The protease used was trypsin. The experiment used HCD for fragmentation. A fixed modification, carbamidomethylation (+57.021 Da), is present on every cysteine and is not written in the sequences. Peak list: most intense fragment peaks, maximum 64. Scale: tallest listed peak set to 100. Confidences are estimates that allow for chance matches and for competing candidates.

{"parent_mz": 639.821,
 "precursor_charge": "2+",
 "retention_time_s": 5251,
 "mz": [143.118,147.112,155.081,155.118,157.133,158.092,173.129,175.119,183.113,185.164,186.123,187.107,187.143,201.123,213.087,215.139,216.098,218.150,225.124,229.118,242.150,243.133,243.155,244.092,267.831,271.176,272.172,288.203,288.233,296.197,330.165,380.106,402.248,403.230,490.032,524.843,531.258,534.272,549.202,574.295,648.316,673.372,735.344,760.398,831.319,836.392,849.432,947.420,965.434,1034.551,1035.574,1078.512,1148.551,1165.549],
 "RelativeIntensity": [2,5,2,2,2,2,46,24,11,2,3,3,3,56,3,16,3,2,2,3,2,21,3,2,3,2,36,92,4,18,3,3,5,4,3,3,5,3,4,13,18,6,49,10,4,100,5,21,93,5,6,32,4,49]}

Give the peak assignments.
ion	m/z
y1-NH3	158.092
a2	173.129
y1	175.119
b2-H2O	183.113
b2	201.123
int IE-CO	215.139
int IE-H2O	225.124
int DI	229.118
int IE	243.133
y2-NH3	271.176
y2	288.203
b3-H2O	296.197
int SIE	330.165
y3	403.230
y4	534.272
y5	648.316
y6	735.344
y7	836.392
y8-H2O	947.420
y8	965.434
y9	1078.512
y10	1165.549

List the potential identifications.
- ISIETSNMDIR: confident

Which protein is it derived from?
Fimbrial assembly protein (B9G79_14180, A0A1Z3NAY5, Bdellovibrio bacteriovorus), residues 315 to 325 (shared; other genes: 1).